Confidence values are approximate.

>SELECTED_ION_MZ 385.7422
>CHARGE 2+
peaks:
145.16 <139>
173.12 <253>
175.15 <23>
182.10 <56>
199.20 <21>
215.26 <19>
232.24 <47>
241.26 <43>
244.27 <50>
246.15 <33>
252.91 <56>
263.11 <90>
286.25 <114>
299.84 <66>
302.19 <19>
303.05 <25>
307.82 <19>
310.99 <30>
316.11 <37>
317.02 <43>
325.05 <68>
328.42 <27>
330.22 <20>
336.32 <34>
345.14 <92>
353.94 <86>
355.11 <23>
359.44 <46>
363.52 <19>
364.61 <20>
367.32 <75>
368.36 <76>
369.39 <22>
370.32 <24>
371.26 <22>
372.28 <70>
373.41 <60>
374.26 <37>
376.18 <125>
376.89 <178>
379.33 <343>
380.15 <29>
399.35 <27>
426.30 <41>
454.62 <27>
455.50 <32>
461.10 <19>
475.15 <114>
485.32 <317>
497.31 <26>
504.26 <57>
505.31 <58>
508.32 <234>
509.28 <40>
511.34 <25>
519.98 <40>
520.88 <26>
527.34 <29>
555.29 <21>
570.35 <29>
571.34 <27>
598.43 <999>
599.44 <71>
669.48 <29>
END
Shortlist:
* TALLQPK 99%
Modified residues: none
Chemical formula: C35H63N9O10
Calculated monoisotopic mass: 769.4698 Da
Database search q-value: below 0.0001
Fragment matches:
mz,ion
145.16,a2
173.12,b2
244.27,y2
286.25,b3
372.28,y3
376.89,prec-H2O++
399.35,b4
485.32,y4
527.34,b5
598.43,y5
599.44,y5 isotope
669.48,y6

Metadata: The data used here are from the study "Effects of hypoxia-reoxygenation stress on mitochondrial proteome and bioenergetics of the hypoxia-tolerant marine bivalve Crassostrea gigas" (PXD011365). The sample was taken from Magallana gigas. Recorded for this sample: material: gill mitochondria; extract: phosphoprotein-enriched mitochondrial proteins. The digestion used trypsin. The fragment scans are low resolution (about ±0.5 m/z).